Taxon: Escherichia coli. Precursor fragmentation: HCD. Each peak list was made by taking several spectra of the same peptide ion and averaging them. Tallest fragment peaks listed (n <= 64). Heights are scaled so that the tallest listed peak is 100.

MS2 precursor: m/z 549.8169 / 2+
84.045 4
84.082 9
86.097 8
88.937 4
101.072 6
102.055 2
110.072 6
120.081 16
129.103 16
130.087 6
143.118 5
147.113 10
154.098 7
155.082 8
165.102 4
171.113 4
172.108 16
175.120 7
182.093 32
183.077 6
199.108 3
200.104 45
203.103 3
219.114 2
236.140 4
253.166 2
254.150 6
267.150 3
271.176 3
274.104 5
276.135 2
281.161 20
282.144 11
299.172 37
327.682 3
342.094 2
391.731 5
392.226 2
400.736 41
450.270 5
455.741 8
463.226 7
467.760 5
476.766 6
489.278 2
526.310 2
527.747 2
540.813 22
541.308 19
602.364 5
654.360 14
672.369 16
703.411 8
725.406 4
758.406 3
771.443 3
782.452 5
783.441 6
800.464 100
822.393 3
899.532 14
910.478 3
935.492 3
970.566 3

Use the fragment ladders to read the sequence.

Precursor: m/z 549.8169; charge: 2+; neutral mass: 1097.619 Da.

The y series goes from the C-terminus, and its starting value is water plus a proton (19.018):
y1 147.113: +128.095 = K
y 489.278: +342.165 = possibly R + W
y 602.364: +113.086 = L/I
y 703.411: +101.047 = T
y 800.464: +97.053 = P
y 899.532: +99.068 = V
y 970.566: +71.034 = A
From the last y ion to the whole peptide (MH+): 128.06 = Q

b ladder from the N-terminus, baseline proton = 1.007:
b2 200.104: +199.097 = possibly A + Q
b3 299.172: +99.068 = V

Putting the steps together: QAVPTL[342.165 Da]K. This is not a full sequence. L = Leu or Ile.

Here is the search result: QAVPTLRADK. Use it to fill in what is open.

- RAD: calculated 342.165, observed 342.165
Total: 1097.619 Da calculated, 1097.619 Da from the precursor.

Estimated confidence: high
Peaks accounted for: imm Q-NH3 at 84.045, imm K-NH3 at 84.082, imm L/I at 86.097, a1 at 101.072, y1-H2O at 129.103, y1-NH3 at 130.087, AV-CO internal at 143.118, y1 at 147.113, AV internal at 171.113, a2 at 172.108, b2-H2O at 182.093, b2-NH3 at 183.077, PT internal at 199.108, b2 at 200.104, a3 at 271.176, b3-H2O at 281.161, b3-NH3 at 282.144, b3 at 299.172, y7-H2O(2+) at 391.731, y7-NH3(2+) at 392.226, y7(2+) at 400.736, y8(2+) at 450.270, b9-H2O(2+) at 467.760, b9(2+) at 476.766, y4 at 489.278, p-H2O(2+) at 540.813, p-NH3(2+) at 541.308, y5 at 602.364, PTLRAD internal at 654.360, y6 at 703.411, y7-H2O at 782.452, y7-NH3 at 783.441, y7 at 800.464, y8 at 899.532, b9-NH3 at 935.492, y9 at 970.566